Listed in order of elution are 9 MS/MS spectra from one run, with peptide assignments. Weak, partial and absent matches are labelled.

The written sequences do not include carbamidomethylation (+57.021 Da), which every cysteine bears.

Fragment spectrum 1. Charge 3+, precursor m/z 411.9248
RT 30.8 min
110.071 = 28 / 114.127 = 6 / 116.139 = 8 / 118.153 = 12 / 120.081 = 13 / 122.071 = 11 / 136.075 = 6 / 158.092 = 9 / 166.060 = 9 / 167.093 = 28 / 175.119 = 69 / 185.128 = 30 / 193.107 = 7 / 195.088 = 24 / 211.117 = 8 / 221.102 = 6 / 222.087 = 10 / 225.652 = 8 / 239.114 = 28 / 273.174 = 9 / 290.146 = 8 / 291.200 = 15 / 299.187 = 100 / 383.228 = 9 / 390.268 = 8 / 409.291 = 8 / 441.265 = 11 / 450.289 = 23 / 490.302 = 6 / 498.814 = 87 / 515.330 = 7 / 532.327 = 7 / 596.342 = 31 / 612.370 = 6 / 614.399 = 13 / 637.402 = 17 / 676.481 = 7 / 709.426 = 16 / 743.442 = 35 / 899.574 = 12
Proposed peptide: [Dimethyl:2H(4)]-SEK[Dimethyl:2H(4)]LDFK[Dimethyl:2H(4)]DR - fairly confident
Neutral mass: 1232.753 Da
Matched peaks: 120.081 [immonium F]; 158.092 [y(1)-NH3]; 175.119 [y(1)]; 225.652 [y(3) 2+]; 290.146 [y(2)]; 299.187 [y(4) 2+]; 409.291 [b(3)]; 637.402 [b(5)]

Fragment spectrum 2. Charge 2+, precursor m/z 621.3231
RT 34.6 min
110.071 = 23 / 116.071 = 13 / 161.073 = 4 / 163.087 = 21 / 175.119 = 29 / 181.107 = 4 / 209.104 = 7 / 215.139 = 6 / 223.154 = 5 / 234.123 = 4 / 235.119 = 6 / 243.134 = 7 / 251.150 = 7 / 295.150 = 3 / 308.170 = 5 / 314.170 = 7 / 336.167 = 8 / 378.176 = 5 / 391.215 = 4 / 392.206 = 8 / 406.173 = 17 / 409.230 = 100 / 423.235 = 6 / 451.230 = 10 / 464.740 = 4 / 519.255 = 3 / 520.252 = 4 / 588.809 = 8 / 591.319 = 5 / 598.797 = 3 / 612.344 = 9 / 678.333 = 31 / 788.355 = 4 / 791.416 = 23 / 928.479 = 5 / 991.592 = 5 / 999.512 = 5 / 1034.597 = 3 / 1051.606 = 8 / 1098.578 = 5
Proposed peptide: [Dimethyl]-DVAHLGPDPHR - fairly confident
Neutral mass: 1240.632 Da
Matched peaks: 110.071 [immonium H]; 116.071 [a(1)]; 175.119 [y(1)]; 181.107 [int. AH-CO]; 209.104 [int. AH]; 215.139 [a(2)]; 223.154 [int. HL-CO]; 235.119 [int. PH]; 243.134 [b(2)]; 251.150 [int. HL]; 295.150 [y(2)-NH3]; 308.170 [int. VAH]; 314.170 [b(3)]; 392.206 [y(3)-NH3]; 409.230 [y(3)]; 423.235 [a(4)]; 451.230 [b(4)]; 464.740 [y(8) 2+]; 678.333 [y(6)]; 791.416 [y(7)]; 928.479 [y(8)]; 999.512 [y(9)]; 1098.578 [y(10)]

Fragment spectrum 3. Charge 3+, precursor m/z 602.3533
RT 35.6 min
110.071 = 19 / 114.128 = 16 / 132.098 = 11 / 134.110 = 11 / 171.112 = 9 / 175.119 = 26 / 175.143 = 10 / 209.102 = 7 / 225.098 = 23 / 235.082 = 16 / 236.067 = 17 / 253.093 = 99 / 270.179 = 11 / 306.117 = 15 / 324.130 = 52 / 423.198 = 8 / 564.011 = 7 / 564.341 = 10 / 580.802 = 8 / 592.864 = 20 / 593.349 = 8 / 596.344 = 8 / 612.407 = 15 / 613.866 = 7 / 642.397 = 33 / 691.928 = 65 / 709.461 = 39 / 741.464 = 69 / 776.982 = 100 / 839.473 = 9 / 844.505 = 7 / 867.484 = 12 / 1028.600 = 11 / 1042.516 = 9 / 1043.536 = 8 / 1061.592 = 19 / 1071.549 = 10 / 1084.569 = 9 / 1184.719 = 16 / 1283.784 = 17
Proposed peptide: DHAVVVGVYRPPPK[Dimethyl]SK[Dimethyl] - tentative
Neutral mass: 1804.038 Da
Matched peaks: 110.071 [immonium H]; 171.112 [int. AV]; 175.143 [y(1)]; 209.102 [int. HA]; 225.098 [a(2)]; 235.082 [b(2)-H2O]; 253.093 [b(2)]; 270.179 [int. AVV]; 306.117 [b(3)-H2O]; 324.130 [b(3)]; 423.198 [b(4)]; 564.011 [y(15) 3+]; 564.341 [y(15) 3+ iso1]; 592.864 [y(10) 2+]; 596.344 [precursor-H2O 3+]; 612.407 [y(5)]; 642.397 [y(11) 2+]; 691.928 [y(12) 2+]; 709.461 [y(6)]; 741.464 [y(13) 2+]; 776.982 [y(14) 2+]; 1184.719 [y(10)]; 1283.784 [y(11)]

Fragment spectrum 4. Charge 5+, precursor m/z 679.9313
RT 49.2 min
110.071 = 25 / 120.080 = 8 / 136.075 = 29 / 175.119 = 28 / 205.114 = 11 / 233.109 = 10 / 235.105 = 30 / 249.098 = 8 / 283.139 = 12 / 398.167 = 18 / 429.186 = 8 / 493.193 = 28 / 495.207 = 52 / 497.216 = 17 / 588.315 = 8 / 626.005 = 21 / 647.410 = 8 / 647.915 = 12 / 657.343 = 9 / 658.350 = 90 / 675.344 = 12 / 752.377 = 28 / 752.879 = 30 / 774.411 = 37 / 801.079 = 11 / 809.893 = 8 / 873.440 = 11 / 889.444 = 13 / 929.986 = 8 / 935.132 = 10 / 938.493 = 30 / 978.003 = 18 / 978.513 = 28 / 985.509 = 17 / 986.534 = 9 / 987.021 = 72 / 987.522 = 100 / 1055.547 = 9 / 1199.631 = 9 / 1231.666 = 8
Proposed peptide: [Dimethyl:2H(4)]-SDFDPGQDTYQHPPK[Dimethyl:2H(4)]DSSGQRVDVSPTSQR - tentative
Neutral mass: 3394.620 Da
Matched peaks: 110.071 [immonium H]; 120.080 [immonium F]; 136.075 [immonium Y]; 175.119 [y(1)]; 283.139 [int. PGQ]; 398.167 [int. DPGQ]; 429.186 [int. YQH]; 497.216 [b(4)]; 588.315 [y(5)]; 626.005 [y(17) 3+]; 658.350 [y(18) 3+]; 675.344 [y(6)]; 752.377 [y(14) 2+]; 752.879 [y(14) 2+ iso1]; 774.411 [y(7)]; 801.079 [y(21) 3+]; 809.893 [y(15) 2+]; 889.444 [y(8)]; 929.986 [y(17)-NH3 2+]; 938.493 [y(17) 2+]; 978.003 [y(18)-H2O 2+]; 978.513 [y(18)-NH3 2+]; 987.021 [y(18) 2+]; 987.522 [y(18) 2+ iso1]; 1055.547 [y(19) 2+]

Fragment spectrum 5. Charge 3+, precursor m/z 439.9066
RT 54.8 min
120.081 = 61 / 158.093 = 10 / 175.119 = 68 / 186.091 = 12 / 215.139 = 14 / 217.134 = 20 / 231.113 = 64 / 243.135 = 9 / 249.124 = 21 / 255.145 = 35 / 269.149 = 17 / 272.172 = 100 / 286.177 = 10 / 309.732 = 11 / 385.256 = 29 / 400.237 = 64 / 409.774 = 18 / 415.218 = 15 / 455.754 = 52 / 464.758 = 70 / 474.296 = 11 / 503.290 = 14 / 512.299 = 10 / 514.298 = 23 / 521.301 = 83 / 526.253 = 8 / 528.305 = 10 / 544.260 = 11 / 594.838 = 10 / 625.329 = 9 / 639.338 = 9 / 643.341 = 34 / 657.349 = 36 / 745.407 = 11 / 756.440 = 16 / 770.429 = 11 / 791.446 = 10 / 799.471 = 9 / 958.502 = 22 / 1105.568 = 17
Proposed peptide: EFLEK[Methyl]E[Methyl]ELPR - leaning; EFLEK[Methyl]EE[Methyl]LPR - doubtful
Localization is not certain.
Neutral mass: 1316.698 Da
Matched peaks for the leading candidate: 120.081 [immonium F]; 158.093 [y(1)-NH3]; 175.119 [y(1)]; 215.139 [int. LE-CO]; 243.135 [int. LE]; 249.124 [a(2)]; 255.145 [y(2)-NH3]; 272.172 [y(2)]; 286.177 [int. K[Methyl]E[Methyl]]; 385.256 [y(3)]; 400.237 [y(6) 2+]; 415.218 [int. EK[Methyl]E[Methyl]]; 455.754 [y(7)-H2O 2+]; 464.758 [y(7) 2+]; 512.299 [y(8)-H2O 2+]; 514.298 [y(4)]; 521.301 [y(8) 2+]; 528.305 [int. LEK[Methyl]E[Methyl]]; 544.260 [int. EK[Methyl]E[Methyl]E]; 594.838 [y(9) 2+]; 643.341 [b(5)-H2O]; 799.471 [y(6)]

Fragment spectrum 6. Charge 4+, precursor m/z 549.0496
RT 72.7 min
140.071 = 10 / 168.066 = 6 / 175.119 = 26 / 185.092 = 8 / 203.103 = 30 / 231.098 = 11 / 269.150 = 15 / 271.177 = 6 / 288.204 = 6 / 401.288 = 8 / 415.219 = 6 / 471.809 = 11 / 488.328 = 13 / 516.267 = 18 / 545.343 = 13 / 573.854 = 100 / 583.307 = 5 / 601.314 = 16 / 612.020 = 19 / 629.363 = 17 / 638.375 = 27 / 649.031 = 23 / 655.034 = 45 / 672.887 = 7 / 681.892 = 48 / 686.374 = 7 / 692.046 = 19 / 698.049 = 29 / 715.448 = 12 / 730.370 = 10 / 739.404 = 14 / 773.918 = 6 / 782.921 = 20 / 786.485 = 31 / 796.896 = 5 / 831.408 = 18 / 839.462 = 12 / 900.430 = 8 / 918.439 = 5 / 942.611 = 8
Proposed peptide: TEEK[Dimethyl]ISDSEGFK[Dimethyl]ANLSLLR - fairly confident
Neutral mass: 2192.169 Da
Matched peaks: 175.119 [y(1)]; 203.103 [a(2)]; 231.098 [b(2)]; 271.177 [y(2)-NH3]; 288.204 [y(2)]; 401.288 [y(3)]; 415.219 [int. EEK[Dimethyl]]; 471.809 [y(8) 2+]; 516.267 [b(4)]; 545.343 [y(9) 2+]; 573.854 [y(10) 2+]; 612.020 [y(16) 3+]; 638.375 [y(11) 2+]; 655.034 [y(17) 3+]; 672.887 [y(12)-H2O 2+]; 681.892 [y(12) 2+]; 698.049 [y(18) 3+]; 715.448 [y(6)]; 739.404 [y(13) 2+]; 773.918 [y(14)-H2O 2+]; 782.921 [y(14) 2+]; 786.485 [y(7)]; 796.896 [b(14) 2+]; 831.408 [b(7)]; 839.462 [y(15) 2+]; 900.430 [b(8)-H2O]; 918.439 [b(8)]; 942.611 [y(8)]

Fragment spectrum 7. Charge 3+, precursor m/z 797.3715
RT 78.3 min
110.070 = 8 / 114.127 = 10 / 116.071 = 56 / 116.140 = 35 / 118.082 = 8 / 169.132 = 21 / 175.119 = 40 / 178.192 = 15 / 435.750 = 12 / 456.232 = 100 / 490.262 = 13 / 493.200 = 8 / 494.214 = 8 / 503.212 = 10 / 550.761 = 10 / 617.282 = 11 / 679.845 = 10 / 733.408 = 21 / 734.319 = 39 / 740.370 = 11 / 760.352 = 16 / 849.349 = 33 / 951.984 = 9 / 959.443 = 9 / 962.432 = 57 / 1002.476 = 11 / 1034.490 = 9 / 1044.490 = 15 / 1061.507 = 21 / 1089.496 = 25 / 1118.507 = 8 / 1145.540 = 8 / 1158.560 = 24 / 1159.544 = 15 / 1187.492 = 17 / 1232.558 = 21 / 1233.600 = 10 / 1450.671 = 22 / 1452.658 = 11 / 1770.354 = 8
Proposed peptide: unidentified
Neutral mass: 2389.093 Da

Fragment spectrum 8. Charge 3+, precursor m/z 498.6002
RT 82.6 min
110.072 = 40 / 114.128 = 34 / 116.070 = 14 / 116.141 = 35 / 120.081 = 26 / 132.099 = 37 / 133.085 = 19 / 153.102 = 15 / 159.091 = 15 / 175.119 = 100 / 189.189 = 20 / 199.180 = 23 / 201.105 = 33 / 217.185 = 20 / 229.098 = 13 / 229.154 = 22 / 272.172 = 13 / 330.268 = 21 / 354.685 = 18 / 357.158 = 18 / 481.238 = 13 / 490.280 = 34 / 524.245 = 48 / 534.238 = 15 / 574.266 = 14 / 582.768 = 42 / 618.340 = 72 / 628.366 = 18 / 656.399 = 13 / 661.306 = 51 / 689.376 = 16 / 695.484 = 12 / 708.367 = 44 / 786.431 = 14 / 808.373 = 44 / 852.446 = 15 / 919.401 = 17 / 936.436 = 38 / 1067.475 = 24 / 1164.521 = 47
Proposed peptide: [Dimethyl]-DIHSINPAQLMAR - fairly confident
Neutral mass: 1492.779 Da
Matched peaks: 110.072 [immonium H]; 116.070 [a(1)]; 175.119 [y(1)]; 229.154 [a(2)]; 354.685 [b(6) 2+]; 481.238 [b(4)]; 490.280 [y(4)]; 618.340 [y(5)]; 689.376 [y(6)]; 708.367 [b(6)]; 786.431 [y(7)]

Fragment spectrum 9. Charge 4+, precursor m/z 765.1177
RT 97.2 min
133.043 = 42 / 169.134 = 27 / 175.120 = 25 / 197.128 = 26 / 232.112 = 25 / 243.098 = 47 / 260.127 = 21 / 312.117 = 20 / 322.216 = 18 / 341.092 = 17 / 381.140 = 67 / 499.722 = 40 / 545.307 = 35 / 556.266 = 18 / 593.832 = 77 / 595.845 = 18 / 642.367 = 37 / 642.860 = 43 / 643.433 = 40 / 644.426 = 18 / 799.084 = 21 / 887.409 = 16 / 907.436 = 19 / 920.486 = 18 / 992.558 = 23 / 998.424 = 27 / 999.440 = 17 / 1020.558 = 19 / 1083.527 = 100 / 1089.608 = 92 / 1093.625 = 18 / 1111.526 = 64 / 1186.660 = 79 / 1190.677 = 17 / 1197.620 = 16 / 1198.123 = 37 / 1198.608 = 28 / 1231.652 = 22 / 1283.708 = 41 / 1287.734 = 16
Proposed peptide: AECCVPVCPR[Dimethyl]PM[Oxidation]CIPPPYADLGK[Dimethyl]AAR - doubtful
Neutral mass: 3056.442 Da
Matched peaks: 133.043 [immonium C(cam)]; 175.120 [y(1)]; 322.216 [y(6) 2+]; 545.307 [y(10) 2+]; 593.832 [y(11) 2+]; 642.367 [y(12) 2+]; 643.433 [y(6)]; 992.558 [y(9)]; 1089.608 [y(10)]; 1186.660 [y(11)]; 1283.708 [y(12)]

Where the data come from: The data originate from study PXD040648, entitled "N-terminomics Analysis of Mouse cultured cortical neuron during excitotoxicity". Material from Mus musculus was analysed. The sample: strain: C57BL/6; material: primary cortical neurons (embryonic, 7 days in vitro); medium: neurobasal medium with B27; extract: N-terminal peptide enrichment (TAILS); fraction: fraction 2. Proteolysis: trypsin. Spectra were recorded on LTQ Orbitrap using HCD fragmentation.